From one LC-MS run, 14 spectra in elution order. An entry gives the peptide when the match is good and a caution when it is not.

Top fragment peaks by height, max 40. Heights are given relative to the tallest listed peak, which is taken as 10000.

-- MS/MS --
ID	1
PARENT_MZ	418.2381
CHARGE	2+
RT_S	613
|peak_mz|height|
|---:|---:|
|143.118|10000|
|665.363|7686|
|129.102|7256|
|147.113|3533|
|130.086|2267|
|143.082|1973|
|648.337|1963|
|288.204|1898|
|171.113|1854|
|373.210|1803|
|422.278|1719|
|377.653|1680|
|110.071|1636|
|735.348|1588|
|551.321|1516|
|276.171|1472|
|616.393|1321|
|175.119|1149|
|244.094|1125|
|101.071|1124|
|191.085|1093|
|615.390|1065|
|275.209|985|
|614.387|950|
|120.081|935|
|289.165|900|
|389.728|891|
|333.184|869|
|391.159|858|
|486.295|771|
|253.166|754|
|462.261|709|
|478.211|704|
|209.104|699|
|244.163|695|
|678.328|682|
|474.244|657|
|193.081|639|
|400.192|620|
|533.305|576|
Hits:
1) GLNEFKK	0.98
Fragment ions: 143.118 (a2); 665.363 (y5); 129.102 (y1-H2O); 147.113 (y1); 130.086 (y1-NH3); 648.337 (y5-NH3); 171.113 (b2); 422.278 (y3); 551.321 (y4); 276.171 (FK internal); 244.094 (NE internal); 275.209 (y2); 120.081 (immonium F); 389.728 (y6²⁺); 333.184 (y5²⁺); 391.159 (NEF internal); 533.305 (y4-H2O)

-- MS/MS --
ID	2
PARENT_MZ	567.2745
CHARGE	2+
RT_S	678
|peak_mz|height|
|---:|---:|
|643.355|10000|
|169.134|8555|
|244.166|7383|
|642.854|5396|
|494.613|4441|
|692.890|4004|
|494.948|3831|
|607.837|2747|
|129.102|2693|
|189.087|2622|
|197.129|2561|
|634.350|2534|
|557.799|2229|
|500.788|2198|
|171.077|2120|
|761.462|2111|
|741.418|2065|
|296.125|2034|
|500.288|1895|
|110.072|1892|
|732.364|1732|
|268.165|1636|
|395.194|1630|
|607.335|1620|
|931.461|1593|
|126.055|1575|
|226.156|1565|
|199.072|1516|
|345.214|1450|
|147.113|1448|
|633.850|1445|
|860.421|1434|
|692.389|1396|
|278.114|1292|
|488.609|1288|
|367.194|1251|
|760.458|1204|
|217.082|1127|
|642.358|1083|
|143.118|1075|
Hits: unassigned

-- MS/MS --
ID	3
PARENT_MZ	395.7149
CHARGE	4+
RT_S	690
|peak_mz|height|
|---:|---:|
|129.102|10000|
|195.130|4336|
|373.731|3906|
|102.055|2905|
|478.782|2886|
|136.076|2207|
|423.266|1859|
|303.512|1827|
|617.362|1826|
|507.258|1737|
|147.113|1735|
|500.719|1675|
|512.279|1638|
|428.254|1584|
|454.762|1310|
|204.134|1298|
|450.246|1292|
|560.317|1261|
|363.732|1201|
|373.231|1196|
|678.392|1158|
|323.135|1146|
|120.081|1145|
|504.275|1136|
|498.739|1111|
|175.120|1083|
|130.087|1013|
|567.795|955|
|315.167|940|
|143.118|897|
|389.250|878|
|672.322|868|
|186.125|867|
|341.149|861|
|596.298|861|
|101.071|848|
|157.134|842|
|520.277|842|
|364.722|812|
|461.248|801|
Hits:
1) NEKIYDALILMEK	0.15
2) AFEINPYSEILRK	0.10
Different peptides fit this precursor.
Fragment ions under the best match: 129.102 (y1-H2O); 373.731 (y6²⁺); 102.055 (immonium E); 136.076 (immonium Y); 147.113 (y1); 130.087 (y1-NH3); 520.277 (y4); 364.722 (y6-H2O²⁺)

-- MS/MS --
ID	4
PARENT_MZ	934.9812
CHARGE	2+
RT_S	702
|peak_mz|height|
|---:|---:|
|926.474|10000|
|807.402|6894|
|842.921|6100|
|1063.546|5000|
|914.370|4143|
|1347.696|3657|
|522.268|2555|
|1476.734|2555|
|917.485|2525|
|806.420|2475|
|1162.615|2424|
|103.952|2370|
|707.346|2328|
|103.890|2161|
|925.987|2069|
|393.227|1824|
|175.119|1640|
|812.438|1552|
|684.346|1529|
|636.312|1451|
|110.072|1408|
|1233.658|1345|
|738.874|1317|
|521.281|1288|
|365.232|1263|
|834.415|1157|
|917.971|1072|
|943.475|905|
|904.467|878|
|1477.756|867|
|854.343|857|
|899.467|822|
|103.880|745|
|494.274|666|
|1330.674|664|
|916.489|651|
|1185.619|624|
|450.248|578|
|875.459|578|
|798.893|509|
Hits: no confident match

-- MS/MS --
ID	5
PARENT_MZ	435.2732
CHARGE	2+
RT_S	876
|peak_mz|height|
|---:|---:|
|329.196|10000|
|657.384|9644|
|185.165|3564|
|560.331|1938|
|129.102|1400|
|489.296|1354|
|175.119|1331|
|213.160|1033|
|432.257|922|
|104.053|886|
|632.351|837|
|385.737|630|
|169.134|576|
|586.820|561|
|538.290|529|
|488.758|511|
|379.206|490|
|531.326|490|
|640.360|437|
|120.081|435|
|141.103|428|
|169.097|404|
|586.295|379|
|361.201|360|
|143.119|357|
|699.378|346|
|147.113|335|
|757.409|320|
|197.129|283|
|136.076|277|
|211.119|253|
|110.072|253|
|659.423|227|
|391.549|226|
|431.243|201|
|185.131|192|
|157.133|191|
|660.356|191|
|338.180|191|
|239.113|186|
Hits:
1) VLPAKWR	0.95
Fragment ions: 329.196 (y5²⁺); 657.384 (y5); 185.165 (a2); 560.331 (y4); 489.296 (y3); 175.119 (y1); 213.160 (b2); 385.737 (y6²⁺); 640.360 (y5-NH3); 141.103 (PA-CO internal); 169.097 (PA internal); 361.201 (y2)

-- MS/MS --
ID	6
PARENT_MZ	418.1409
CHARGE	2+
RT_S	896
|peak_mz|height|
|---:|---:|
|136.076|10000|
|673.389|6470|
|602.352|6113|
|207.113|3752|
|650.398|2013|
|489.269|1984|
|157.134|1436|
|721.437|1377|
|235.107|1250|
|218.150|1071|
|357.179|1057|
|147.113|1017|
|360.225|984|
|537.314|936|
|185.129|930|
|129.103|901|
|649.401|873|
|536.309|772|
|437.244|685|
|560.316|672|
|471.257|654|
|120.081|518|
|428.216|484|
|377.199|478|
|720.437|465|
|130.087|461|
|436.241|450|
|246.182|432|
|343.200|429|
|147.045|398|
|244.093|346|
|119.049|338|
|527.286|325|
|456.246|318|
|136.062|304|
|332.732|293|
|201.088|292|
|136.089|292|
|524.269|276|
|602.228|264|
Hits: unknown

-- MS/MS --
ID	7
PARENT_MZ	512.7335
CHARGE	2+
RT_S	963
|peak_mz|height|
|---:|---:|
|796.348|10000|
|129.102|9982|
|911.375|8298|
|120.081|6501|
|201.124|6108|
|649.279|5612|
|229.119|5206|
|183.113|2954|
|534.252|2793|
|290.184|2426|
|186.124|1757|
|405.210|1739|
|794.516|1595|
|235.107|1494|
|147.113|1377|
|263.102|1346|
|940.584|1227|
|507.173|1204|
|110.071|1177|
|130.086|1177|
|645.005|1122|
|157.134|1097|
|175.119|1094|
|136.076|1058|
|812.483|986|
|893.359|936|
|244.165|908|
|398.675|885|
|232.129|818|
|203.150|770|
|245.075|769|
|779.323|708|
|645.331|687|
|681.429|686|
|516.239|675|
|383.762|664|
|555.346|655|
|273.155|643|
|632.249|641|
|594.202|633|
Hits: no reliable match

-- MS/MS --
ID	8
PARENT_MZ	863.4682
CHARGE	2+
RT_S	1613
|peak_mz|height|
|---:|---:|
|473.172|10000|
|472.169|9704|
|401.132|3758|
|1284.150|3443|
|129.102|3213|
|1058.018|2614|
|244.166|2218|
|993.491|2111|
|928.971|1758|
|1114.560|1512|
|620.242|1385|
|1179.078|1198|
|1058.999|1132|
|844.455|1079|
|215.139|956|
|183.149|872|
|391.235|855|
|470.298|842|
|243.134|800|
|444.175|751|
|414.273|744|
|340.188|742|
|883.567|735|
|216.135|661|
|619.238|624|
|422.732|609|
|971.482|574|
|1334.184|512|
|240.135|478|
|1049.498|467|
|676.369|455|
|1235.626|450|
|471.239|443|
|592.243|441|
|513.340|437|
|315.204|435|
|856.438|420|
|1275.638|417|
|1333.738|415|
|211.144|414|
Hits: unassigned

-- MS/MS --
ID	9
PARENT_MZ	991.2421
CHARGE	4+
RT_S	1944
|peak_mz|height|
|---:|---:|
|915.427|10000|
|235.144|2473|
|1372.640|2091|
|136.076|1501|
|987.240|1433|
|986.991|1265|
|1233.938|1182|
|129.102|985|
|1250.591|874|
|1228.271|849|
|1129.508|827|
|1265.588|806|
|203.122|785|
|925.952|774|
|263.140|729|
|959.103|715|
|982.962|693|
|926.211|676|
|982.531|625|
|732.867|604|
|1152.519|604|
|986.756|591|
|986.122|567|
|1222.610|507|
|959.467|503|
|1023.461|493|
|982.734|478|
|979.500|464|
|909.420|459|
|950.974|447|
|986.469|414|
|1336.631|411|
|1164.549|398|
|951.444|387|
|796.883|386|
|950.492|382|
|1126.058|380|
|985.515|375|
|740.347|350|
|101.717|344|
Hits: unidentified

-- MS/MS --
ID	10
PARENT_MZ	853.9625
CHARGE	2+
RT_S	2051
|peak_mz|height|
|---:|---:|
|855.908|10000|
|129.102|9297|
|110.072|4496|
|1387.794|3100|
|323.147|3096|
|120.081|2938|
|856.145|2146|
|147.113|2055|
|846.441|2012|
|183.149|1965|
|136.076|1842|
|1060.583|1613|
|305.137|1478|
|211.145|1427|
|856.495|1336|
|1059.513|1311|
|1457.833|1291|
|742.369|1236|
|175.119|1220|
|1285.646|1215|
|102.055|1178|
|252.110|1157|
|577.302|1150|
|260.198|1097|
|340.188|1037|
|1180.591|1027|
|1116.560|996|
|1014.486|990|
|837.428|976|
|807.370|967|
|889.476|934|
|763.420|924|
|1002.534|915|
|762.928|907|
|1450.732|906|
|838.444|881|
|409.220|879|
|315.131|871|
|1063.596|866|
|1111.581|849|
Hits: no peptide assigned

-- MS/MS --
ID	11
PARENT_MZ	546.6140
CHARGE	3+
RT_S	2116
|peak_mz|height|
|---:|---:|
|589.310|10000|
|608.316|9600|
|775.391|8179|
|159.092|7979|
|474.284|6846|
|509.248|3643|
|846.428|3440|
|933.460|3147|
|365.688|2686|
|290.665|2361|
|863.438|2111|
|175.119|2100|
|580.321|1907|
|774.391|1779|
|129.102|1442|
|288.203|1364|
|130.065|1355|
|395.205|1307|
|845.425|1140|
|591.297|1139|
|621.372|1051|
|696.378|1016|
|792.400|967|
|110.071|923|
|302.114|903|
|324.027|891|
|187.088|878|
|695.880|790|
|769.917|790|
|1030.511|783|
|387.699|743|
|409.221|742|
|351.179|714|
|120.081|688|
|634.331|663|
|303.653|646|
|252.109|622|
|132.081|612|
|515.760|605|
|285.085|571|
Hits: unidentified

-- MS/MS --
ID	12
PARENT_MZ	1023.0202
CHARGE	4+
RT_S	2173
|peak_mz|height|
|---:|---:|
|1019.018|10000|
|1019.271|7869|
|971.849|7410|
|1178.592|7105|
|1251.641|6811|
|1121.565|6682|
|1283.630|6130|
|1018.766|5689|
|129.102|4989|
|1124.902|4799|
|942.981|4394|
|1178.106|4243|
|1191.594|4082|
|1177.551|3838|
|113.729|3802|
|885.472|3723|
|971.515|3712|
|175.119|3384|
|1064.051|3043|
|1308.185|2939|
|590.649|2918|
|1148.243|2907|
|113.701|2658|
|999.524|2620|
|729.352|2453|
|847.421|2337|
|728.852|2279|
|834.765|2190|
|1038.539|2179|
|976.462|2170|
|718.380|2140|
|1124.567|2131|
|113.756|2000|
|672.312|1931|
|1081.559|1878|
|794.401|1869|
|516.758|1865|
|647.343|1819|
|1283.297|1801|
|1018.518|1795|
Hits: no reliable match

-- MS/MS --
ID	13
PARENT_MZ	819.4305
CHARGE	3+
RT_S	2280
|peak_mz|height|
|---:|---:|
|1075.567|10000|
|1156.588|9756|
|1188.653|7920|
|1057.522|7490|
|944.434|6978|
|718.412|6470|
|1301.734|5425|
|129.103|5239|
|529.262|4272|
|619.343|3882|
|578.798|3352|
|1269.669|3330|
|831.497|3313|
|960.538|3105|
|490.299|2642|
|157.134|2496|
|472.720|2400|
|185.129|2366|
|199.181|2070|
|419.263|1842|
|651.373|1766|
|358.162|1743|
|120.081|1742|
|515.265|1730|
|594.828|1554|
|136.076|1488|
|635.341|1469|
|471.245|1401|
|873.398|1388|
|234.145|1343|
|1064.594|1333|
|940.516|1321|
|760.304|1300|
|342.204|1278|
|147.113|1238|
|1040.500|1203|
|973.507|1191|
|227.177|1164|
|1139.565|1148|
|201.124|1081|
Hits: no confident match

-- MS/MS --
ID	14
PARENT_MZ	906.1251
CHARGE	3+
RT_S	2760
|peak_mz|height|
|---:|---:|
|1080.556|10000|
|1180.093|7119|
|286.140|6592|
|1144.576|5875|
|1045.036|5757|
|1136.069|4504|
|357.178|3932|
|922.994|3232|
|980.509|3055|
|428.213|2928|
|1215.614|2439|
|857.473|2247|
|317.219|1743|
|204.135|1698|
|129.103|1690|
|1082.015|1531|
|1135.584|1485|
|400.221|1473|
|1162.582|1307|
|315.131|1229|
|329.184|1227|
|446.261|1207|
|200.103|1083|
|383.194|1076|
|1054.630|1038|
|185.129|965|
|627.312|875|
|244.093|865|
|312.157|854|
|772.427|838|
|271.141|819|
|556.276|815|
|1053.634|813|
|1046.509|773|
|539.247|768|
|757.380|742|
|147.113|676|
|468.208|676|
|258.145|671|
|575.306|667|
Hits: none found

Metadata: Species listed for the study: Nitratidesulfovibrio vulgaris str. Hildenborough and Methanococcus maripaludis S2. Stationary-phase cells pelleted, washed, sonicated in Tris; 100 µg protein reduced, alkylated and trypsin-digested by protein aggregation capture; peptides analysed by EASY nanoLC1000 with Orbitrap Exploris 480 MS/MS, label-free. The sample: treatment: monoculture; material: whole cells; medium: CCMA medium, anaerobic, 37 °C; time: stationary phase. Cleaved with trypsin. Acquired on Orbitrap Exploris 480 with HCD.